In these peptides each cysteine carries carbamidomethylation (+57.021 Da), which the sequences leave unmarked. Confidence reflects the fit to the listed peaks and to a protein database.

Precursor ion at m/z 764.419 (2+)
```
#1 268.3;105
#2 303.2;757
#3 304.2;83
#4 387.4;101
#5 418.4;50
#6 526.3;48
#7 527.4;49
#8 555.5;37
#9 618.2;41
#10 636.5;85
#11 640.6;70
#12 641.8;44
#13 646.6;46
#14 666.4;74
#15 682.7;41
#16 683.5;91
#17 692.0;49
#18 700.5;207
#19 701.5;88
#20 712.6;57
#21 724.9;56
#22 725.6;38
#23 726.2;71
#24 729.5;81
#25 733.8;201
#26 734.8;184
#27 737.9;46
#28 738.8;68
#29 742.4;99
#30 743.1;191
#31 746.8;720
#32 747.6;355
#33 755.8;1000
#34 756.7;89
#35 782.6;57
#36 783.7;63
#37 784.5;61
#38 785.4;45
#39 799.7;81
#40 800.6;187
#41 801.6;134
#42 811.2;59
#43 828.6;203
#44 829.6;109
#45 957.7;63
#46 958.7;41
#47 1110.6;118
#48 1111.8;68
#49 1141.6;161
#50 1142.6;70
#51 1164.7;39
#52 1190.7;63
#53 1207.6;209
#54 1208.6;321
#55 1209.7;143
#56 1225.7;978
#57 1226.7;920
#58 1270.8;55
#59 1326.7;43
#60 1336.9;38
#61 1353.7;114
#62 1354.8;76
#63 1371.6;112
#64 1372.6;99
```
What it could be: {"RTEALGTVPGKDGAR": "99%"}
Matched intensity: 61%; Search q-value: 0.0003; Protein's organism: Rhizobium leguminosarum; Order not shown by the fragments: A4-L5, G6-T7, P9-K11, G13-A14
Ions assigned:
```
#1 268.3;105 <?>
#2 303.2;757 <y3>
#3 304.2;83 <?>
#4 387.4;101 <b3>
#5 418.4;50 <y4>
#6 526.3;48 <?>
#7 527.4;49 <?>
#8 555.5;37 <?>
#9 618.2;41 <?>
#10 636.5;85 <?>
#11 640.6;70 <?>
#12 641.8;44 <?>
#13 646.6;46 <?>
#14 666.4;74 <?>
#15 682.7;41 <?>
#16 683.5;91 <?>
#17 692.0;49 <?>
#18 700.5;207 <y7>
#19 701.5;88 <y7 isotope>
#20 712.6;57 <?>
#21 724.9;56 <?>
#22 725.6;38 <?>
#23 726.2;71 <?>
#24 729.5;81 <b7>
#25 733.8;201 <?>
#26 734.8;184 <?>
#27 737.9;46 <?>
#28 738.8;68 <?>
#29 742.4;99 <?>
#30 743.1;191 <?>
#31 746.8;720 <?>
#32 747.6;355 <?>
#33 755.8;1000 <precursor-H2O++>
#34 756.7;89 <?>
#35 782.6;57 <?>
#36 783.7;63 <?>
#37 784.5;61 <?>
#38 785.4;45 <?>
#39 799.7;81 <?>
#40 800.6;187 <?>
#41 801.6;134 <?>
#42 811.2;59 <?>
#43 828.6;203 <b8>
#44 829.6;109 <b8 isotope>
#45 957.7;63 <y10>
#46 958.7;41 <y10 isotope>
#47 1110.6;118 <b11>
#48 1111.8;68 <b11 isotope>
#49 1141.6;161 <y12>
#50 1142.6;70 <y12 isotope>
#51 1164.7;39 <?>
#52 1190.7;63 <?>
#53 1207.6;209 <b12-H2O>
#54 1208.6;321 <b12-NH3>
#55 1209.7;143 <b12-NH3 isotope>
#56 1225.7;978 <b12>
#57 1226.7;920 <b12 isotope>
#58 1270.8;55 <y13>
#59 1326.7;43 <?>
#60 1336.9;38 <b14-NH3>
#61 1353.7;114 <b14>
#62 1354.8;76 <?>
#63 1371.6;112 <y14>
#64 1372.6;99 <y14 isotope>
```

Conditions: Experimental condition: material: root nodule bacteroids. Digested with trypsin. Acquisition details: instrument LTQ Orbitrap, fragmentation CID. Fragments were measured at unit resolution, so match them within 0.5 m/z.